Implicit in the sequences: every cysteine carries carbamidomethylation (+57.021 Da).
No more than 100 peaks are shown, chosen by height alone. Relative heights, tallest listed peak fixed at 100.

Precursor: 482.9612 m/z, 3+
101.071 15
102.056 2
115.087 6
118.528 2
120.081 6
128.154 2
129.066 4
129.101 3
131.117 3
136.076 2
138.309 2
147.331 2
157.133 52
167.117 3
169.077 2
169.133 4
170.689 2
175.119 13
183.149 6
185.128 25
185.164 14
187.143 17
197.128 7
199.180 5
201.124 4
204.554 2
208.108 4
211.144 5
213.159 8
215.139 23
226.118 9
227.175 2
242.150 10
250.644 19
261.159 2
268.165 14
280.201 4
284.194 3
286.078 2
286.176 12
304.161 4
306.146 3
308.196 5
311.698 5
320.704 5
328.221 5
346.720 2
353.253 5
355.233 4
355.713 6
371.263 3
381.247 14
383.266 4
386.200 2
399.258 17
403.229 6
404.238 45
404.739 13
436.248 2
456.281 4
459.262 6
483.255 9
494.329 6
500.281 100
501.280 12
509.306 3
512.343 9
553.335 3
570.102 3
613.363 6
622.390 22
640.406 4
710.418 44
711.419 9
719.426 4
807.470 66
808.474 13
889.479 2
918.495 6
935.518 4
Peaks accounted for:
* 101.07 = imm(Q)
* 102.06 = imm(E)
* 157.13 = a2
* 167.12 = b2-H2O
* 169.13 = int PV-CO
* 175.12 = y1
* 183.15 = int PL-CO
* 185.13 = b2
* 187.14 = int LT-CO
* 197.13 = int PV
* 199.18 = int LI-CO
* 211.14 = int PL
* 215.14 = int LT
* 226.12 = int QP
* 227.18 = int LI
* 242.15 = int IQ
* 250.64 = y4 2+
* 268.17 = b3-H2O
* 286.18 = b3
* 304.16 = y2
* 308.20 = int PPL
* 328.22 = int LTL
* 355.23 = int LIQ
* 355.71 = y6 2+
* 371.26 = a4
* 381.25 = b4-H2O
* 386.20 = y3-NH3
* 399.26 = b4
* 403.23 = y3
* 404.24 = y7 2+
* 404.74 = y7 2+ isotope
* 456.28 = int TLIQ
* 459.26 = y8-H2O 2+
* 494.33 = b5-H2O
* 500.28 = y4
* 501.28 = y4 isotope
* 512.34 = b5
* 613.36 = y5
* 622.39 = b6-H2O
* 640.41 = b6
* 710.42 = y6
* 711.42 = y6 isotope
* 807.47 = y7
* 808.47 = y7 isotope
* 918.50 = y8-NH3
Ranking:
  ALTLIQPPLPVER [99%]
Mods: none; Formula: C67H115N17O18; Calculated mass: 1445.8606 Da; Error: +0.8 ppm; Cleavages seen: 11 of 12; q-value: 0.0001; Neutral mass: 1445.862 Da

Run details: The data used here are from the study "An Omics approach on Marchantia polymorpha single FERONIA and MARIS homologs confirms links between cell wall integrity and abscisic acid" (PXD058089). Taxonomy: Marchantia polymorpha. Sample details: run type: fraction series; material: thallus with rhizoids; pooled conditions: Tak-1, Tak-2, Mpfer-1, Mpmri-1; extract: strong cation exchange fractionation; fraction: SCX fraction 5. Protease for the digest: trypsin. Tandem mass spectra were obtained on Q Exactive Plus by means of HCD fragmentation.